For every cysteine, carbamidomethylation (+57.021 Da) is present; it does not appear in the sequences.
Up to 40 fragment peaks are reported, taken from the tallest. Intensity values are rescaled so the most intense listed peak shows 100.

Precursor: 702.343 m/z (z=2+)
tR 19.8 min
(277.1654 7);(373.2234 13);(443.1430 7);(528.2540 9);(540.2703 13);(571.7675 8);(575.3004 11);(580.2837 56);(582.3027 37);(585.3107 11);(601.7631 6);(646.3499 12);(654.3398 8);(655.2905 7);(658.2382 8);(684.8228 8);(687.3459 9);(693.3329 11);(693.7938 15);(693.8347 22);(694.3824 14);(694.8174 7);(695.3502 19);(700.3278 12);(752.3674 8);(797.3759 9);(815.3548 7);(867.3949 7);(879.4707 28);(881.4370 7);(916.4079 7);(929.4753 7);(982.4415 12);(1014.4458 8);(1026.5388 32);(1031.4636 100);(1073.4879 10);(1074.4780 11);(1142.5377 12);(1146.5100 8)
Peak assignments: y9 1031.4636 | y10++ +K 580.2837 | b3 +PFK 373.2234 | b5 +PD 585.3107 | b6 +D 700.3278 | b7 +D 815.3548 | b8 +T 916.4079 | y9-NH3 1014.4458 | y10-NH3 1142.5377 | y10-NH3++ 571.7675 | parent-H2O++ 693.3329 | parent-NH3++ 693.8347 | internal PDDD 443.1430
Ranking:
1) PFKPDDDTNLNK [high, 99%]
Chemical formula: C61H94N16O22
Monoisotopic mass: 1402.6729 Da
Backbone bonds with an ion: 6 of 11
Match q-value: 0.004
Observed mass: 1402.671 Da
Order not shown by the fragments: P1-F2, P4-D5, N9-K12

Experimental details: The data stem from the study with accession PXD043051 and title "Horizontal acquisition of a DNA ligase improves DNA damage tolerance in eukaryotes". Origin (species): Adineta vaga. Experimental condition: material: whole animal soluble protein extract. Proteolysis: trypsin. Mass spectrometer: timsTOF Pro.